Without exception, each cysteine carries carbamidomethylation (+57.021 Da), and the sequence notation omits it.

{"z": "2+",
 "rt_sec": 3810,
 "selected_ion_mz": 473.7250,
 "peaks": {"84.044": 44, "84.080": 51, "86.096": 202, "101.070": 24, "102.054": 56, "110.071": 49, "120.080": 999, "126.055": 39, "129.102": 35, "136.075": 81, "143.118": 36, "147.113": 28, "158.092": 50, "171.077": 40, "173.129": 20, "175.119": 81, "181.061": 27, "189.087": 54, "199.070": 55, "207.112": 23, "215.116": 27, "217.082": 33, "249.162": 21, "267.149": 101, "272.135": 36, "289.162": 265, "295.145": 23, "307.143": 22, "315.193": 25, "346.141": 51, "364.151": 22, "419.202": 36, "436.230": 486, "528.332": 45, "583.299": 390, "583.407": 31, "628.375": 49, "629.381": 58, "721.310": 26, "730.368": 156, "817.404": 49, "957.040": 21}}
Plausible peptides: {"ESFFFGGR": "near certain, 99%"}
Elemental formula: C45H59N11O12
Precursor error: +1.0 ppm
Observed mass: 945.435 Da
Order not shown by the fragments: none
Assigned peaks:
imm(E-H2O)	84.044
a1	102.054
imm(F)	120.080
y1-NH3	158.092
y1	175.119
a2	189.087
b2-H2O	199.070
y2-NH3	215.116
b2	217.082
internal FF-CO	267.149
y3-NH3	272.135
y3	289.162
internal FF	295.145
b3-H2O	346.141
b3	364.151
y4-NH3	419.202
y4	436.230
y5	583.299
y6	730.368
y7	817.404

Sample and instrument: organism=Toxoplasma gondii ME49. The sample: strain: ME49; extract: in-gel tryptic digest. Protease for the digest: trypsin. Spectra from Orbitrap Eclipse.